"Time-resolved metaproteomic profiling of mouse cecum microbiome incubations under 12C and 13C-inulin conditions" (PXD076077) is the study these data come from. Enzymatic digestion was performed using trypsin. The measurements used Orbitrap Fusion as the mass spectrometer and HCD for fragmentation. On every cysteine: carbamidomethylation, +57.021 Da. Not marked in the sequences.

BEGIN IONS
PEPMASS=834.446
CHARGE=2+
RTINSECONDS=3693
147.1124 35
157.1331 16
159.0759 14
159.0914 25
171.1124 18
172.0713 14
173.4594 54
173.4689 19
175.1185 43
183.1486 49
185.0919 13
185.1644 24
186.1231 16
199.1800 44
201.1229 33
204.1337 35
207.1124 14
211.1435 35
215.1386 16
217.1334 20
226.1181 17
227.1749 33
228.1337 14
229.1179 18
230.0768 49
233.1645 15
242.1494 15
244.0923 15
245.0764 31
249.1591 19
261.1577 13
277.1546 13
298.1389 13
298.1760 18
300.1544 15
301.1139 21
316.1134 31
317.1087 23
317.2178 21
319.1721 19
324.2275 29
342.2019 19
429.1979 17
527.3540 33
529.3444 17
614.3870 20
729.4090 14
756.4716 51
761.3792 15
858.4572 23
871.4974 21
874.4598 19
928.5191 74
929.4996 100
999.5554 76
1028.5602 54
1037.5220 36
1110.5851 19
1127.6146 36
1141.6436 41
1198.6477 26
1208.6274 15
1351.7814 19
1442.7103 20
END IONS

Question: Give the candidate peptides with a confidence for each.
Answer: NDSPILVAEDSPLLGK
Conf.: secure, 99%

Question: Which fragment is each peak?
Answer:
ion	m/z
y1	147.11
y2	204.13
y3	317.22
y5	527.35
y6	614.39
y7	729.41
y8	858.46
y9	929.50
y10	1028.56
y11	1141.64
y13	1351.78
b2	230.08
b3	317.11
y2-H2O	186.12
int. SPI	298.18
int. VAE	300.15
int. AED	316.11
int. PIL	324.23

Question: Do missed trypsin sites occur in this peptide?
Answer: None.

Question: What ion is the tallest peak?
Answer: Ion: y9. m/z: 929.4996. Corresponds to the last 9 residues (AEDSPLLGK), charge 1+.